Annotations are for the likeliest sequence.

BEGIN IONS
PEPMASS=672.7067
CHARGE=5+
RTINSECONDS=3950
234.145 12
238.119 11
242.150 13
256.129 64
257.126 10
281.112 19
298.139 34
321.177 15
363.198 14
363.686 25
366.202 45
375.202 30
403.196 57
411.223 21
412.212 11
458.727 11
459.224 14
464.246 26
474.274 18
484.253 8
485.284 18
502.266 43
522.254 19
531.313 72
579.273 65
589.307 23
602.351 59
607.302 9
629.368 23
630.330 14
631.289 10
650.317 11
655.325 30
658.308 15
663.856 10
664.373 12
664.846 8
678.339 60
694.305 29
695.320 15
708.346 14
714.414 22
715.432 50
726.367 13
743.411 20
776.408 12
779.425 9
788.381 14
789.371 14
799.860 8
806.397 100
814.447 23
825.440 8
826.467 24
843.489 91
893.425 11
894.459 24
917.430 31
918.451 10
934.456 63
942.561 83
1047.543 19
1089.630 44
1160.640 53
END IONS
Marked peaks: 363.686 (b6^2+), 589.307 (b5), 607.302 (y5), 631.289 (y12^2+), 658.308 (y17^3+), 694.305 (b12^2+), 695.320 (y13^2+), 708.346 (y6), 726.367 (b6), 788.381 (y14^2+), 799.860 (b14^2+), 825.440 (b7), 893.425 (y8)
Best candidate: RGDFIHVMDNSDPNWWKGACHGQTGMFPR
Conf.: 0.90
Modified residues: none
Elemental formula: C147H211N45O41S3
Theoretical neutral mass: 3358.4971 Da
Backbone bonds with an ion: 11 of 28
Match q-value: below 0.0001
Neutral mass: 3358.497 Da
Another precursor seems to contribute: SPAFVQLAPLSSK (2+, m/z 672.88): 234.145 (y2), 256.129 (b3), 321.177 (y3), 403.196 (b4), 502.266 (b5), 531.313 (y5), 602.351 (y6), 715.432 (y7), 743.411 (b7), 814.447 (b8), 843.489 (y8), 942.561 (y9), 1089.630 (y10)

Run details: Sample origin: Homo sapiens. Conditions of this sample: strain: HEK293; material: cell lysate; extract: GFP-Trap affinity pull-down. The protein sample was treated with trypsin for digestion. Tandem mass spectra were obtained on Q Exactive HF-X by means of HCD fragmentation.